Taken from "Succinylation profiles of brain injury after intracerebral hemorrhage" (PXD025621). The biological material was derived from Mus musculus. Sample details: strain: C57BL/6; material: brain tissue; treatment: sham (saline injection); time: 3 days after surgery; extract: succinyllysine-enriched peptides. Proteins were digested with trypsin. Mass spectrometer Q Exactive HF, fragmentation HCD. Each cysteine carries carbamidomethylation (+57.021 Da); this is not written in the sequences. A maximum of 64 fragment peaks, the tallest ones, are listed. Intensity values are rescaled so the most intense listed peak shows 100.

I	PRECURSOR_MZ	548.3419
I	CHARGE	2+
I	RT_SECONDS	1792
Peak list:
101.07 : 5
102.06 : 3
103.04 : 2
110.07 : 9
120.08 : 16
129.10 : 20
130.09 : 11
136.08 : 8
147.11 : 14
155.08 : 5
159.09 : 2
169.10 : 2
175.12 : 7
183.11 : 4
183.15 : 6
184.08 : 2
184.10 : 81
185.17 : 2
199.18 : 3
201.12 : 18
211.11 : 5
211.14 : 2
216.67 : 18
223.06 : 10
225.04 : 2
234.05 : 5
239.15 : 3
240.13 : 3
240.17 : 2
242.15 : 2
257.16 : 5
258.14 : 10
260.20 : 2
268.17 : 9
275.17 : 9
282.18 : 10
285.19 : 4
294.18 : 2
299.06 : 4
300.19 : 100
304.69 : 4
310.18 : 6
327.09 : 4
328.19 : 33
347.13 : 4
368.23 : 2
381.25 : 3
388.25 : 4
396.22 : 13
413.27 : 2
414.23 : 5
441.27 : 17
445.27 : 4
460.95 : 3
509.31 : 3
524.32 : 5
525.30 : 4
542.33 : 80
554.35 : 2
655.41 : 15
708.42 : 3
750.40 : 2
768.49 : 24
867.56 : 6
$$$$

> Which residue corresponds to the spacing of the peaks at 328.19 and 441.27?
The observed gap, 113.08, agrees with the residue mass of leucine or isoleucine (L/I), 113.08.

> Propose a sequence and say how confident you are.
K[Succinyl]VLPGILQK
Confidence: 98%

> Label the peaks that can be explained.
101.07  imm(Q)
129.10  y(1)-H2O
130.09  y(1)-NH3
147.11  y(1)
155.08  internal-PG
183.15  internal-LP-CO
201.12  a(1)
211.14  internal-LP
242.15  internal-LQ
257.16  y(2)-H2O
258.14  y(2)-NH3
268.17  internal-LPG
275.17  y(2)
300.19  a(2)
310.18  b(2)-H2O
328.19  b(2)
381.25  internal-LPGI
388.25  y(3)
413.27  a(3)
441.27  b(3)
509.31  internal-PGILQ
655.41  y(6)
708.42  b(6)
768.49  y(7)
867.56  y(8)

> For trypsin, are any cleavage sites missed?
Missed sites: 0.

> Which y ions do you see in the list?
y1, y2, y3, y6, y7 and y8.